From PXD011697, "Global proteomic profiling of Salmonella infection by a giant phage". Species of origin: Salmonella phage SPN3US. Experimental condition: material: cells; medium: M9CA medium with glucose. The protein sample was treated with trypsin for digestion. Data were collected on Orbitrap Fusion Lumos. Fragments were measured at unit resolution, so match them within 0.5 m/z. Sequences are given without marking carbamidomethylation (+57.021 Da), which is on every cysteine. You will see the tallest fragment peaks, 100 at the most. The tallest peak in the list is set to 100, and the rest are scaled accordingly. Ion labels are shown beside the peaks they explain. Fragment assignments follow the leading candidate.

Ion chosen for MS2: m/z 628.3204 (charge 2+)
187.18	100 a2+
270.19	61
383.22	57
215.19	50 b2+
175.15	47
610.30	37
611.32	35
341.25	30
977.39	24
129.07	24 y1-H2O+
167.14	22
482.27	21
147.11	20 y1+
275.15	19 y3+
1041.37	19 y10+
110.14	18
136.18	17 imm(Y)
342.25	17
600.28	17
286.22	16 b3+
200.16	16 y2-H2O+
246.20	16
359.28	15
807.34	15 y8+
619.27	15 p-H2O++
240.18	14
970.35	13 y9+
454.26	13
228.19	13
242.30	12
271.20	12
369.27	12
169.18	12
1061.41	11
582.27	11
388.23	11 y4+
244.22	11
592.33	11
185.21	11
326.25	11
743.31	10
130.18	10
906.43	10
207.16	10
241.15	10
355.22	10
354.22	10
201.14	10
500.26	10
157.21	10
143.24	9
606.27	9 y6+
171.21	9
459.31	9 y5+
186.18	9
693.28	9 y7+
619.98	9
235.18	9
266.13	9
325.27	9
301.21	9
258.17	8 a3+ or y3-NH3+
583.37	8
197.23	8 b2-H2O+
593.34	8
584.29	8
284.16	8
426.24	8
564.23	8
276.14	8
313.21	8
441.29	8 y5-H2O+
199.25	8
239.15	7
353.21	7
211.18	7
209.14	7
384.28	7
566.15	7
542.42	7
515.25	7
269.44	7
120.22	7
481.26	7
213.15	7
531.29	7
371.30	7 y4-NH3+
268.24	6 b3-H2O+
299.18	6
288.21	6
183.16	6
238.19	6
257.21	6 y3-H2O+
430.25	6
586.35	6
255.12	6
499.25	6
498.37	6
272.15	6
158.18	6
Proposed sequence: TLAYNSM[Oxidation]AIGAK
Confidence: 0.99
PTMs: oxidation on M7 | Elemental formula: C54H90N14O18S | Mass error: -1.3 ppm | Share of listed intensity explained: 29% | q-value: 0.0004 | Measured neutral mass: 1254.626 Da